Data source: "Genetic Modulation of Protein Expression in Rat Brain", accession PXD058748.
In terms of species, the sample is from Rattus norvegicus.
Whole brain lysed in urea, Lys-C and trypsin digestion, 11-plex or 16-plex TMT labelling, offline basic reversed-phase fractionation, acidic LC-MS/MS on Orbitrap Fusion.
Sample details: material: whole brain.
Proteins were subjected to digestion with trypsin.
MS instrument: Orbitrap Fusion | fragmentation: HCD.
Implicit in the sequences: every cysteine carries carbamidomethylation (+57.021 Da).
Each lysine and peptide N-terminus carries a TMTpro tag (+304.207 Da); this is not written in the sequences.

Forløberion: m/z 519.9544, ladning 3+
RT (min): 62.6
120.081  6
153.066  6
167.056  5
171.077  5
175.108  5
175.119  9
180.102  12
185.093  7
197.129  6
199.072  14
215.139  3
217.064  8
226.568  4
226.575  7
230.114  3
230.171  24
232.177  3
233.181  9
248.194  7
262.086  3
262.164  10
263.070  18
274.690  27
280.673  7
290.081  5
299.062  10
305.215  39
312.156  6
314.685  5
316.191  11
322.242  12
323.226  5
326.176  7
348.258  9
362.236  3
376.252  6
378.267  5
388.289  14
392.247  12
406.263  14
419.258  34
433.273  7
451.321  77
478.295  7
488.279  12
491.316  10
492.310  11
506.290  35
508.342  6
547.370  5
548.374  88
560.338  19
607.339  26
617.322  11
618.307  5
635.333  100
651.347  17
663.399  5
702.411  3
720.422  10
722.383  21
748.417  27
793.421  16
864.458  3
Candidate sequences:
* NSELM(+15.99)DPK, 99%
Mods: oxidation on M5; Theoretical neutral mass: 1556.8365 Da; Bonds covered: 7 of 7; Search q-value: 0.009; Species: Rattus norvegicus; Order not fixed by the main ion series: none
Fragment matches: [(451.321, "y1 +K"), (548.374, "y2 +P"), (274.690, "y2²⁺"), (663.399, "y3 +D"), (419.258, "b1 +N"), (506.290, "b2 +S"), (635.333, "b3 +E"), (748.417, "b4 +L"), (488.279, "b2-H2O"), (617.322, "b3-H2O"), (618.307, "b3-NH3"), (478.295, "a2"), (607.339, "a3"), (720.422, "a4"), (263.070, "M(+15.99)D internal"), (305.215, "tag ion")]